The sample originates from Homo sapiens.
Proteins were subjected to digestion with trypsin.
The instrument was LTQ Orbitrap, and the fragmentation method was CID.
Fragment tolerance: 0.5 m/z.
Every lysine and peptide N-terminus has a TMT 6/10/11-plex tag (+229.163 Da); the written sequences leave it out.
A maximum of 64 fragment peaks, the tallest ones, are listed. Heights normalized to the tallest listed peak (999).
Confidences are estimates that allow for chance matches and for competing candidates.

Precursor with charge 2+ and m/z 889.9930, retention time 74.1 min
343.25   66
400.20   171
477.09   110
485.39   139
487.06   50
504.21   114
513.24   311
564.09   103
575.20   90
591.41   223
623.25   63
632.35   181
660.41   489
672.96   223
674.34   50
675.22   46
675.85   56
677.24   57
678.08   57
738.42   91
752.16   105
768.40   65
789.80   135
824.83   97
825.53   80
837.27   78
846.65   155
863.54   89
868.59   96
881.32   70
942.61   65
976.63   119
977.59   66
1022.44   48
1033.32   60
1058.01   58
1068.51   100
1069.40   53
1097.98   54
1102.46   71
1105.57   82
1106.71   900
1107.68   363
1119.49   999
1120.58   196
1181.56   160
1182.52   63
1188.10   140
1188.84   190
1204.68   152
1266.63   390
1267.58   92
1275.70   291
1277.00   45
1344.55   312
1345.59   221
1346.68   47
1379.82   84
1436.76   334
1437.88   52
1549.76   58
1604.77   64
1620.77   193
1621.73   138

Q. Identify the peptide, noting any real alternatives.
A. LGLFPANYVAPMTR
Conf.: 0.99

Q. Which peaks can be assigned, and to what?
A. b1 (343.25); b2 (400.20); a3 (485.39); y4 (504.21); b3 (513.24); y5 (575.20); a4 (632.35); b4 (660.41); y6 (674.34); y7 (837.27); b7 (942.61); y9 (1022.44); y10-NH3 (1102.46); b8 (1105.57); y10 (1119.49); y10 isotope (1120.58); b9 (1204.68); y11 (1266.63); y11 isotope (1267.58); b10 (1275.70); y12 (1379.82); y13 (1436.76); y13 isotope (1437.88); b13 (1604.77)

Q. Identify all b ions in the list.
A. b1, b2, b3, b4, b7, b8, b9, b10 and b13.

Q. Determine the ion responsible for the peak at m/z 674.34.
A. Ion: y6. m/z: 674.34. Corresponds to the last 6 residues (VAPMTR), charge 1+.

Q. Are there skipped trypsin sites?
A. None.